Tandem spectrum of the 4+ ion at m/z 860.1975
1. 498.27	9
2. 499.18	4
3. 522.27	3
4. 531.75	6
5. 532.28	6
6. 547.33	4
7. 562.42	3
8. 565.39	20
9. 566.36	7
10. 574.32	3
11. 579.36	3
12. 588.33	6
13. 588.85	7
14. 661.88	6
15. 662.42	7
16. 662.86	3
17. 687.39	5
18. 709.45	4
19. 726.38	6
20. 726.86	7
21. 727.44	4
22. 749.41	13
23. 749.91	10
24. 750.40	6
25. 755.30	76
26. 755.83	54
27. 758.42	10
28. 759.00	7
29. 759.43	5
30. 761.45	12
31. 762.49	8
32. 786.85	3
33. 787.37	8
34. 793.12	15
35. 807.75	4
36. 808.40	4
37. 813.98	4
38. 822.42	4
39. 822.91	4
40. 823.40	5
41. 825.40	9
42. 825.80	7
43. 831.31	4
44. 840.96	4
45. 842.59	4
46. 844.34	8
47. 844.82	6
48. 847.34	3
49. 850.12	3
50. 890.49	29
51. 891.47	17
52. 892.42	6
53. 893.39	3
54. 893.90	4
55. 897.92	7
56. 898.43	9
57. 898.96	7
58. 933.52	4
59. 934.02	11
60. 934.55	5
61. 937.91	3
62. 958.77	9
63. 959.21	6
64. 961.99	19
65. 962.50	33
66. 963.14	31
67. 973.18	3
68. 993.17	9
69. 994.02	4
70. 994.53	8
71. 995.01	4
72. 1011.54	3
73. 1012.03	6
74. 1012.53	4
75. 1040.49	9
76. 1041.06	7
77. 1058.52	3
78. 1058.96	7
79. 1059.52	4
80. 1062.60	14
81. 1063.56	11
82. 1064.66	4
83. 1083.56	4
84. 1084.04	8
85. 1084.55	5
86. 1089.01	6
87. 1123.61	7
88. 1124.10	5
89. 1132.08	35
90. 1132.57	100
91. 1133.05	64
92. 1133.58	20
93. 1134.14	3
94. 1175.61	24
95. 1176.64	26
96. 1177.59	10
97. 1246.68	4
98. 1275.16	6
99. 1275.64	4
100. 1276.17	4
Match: AHGVTVPVWDLPSGVGADDIEK(tmtpro)PAAEFAER (confidence 99%)
Mass error: +0.6 ppm | Matched intensity: 39% | Backbone bonds with an ion: 11 of 29 | Protein match: DUF5926 domain-containing protein (KY5_3971, A0A291QBA8) | Location: 263-292 | Neutral mass: 3436.761 Da | Order taken from the database: A1-V6, W9-D10, G16-K22, P23-E26, F27-R30
Labelled peaks:
y4	522.27
y8	890.49
y15++	961.99
y16++	1011.54
y17++	1040.49
y18++	1084.04
y19++	1132.57
y19+++	755.30
y20+++	793.12
y24+++	958.77
b6	565.39
b7	662.42
b8	761.45
b10	1062.60
b11	1175.61
b15++	758.42
b6-H2O	547.33
b15-H2O++ or y19-H2O+++	749.41
b6 isotope	566.36
y8 isotope	891.47
b10 isotope	1063.56

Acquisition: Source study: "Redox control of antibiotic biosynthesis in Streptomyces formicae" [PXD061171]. The sample analysed here came from Streptomyces formicae. Sample conditions: material: whole-cell biomass; medium: SFM agar; time: 5 days growth. The proteins had been digested by trypsin. For these measurements the instrument was Orbitrap Eclipse and fragmentation was done by CID. Fragments were measured at unit resolution, so match them within 0.5 m/z.